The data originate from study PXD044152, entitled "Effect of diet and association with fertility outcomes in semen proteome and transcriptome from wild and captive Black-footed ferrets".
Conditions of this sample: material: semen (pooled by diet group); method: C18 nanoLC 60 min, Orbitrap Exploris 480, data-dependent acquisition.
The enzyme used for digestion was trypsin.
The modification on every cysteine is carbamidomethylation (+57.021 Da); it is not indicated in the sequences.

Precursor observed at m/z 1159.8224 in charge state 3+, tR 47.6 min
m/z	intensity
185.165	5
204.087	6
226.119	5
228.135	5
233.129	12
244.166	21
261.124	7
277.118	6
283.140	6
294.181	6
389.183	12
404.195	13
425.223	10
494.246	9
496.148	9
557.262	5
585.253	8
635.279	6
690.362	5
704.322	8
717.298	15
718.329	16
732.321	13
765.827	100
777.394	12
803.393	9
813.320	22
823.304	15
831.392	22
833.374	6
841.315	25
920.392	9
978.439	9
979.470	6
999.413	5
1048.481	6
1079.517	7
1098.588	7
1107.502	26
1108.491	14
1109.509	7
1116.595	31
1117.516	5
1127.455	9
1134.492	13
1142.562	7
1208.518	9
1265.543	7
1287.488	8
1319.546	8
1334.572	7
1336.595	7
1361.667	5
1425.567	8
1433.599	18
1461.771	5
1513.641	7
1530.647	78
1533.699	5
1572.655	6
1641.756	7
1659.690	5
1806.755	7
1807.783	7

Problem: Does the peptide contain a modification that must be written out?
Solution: No, there is none to report.

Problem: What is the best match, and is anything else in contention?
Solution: YGDCPFTPPVMCFVFEPPQCQSDWQCPK (high, 99%)

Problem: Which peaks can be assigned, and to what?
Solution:
765.83 → y12++
1530.65 → y12
841.32 → b7
813.32 → a7
244.17 → y2
1433.60 → y11
718.33 → y5
823.30 → b7-H2O
717.30 → y11++
404.20 → y3
1134.49 → b10
732.32 → int(PPVMCF)
425.22 → int(PPVM)
920.39 → y7
496.15 → b4
585.25 → int(PPVMC)
1425.57 → b12
1265.54 → b11
1513.64 → y12-NH3
1806.76 → y14
277.12 → int(FE)
833.37 → y6
294.18 → int(PPV)
1572.66 → b13
1659.69 → y13
226.12 → int(PQ)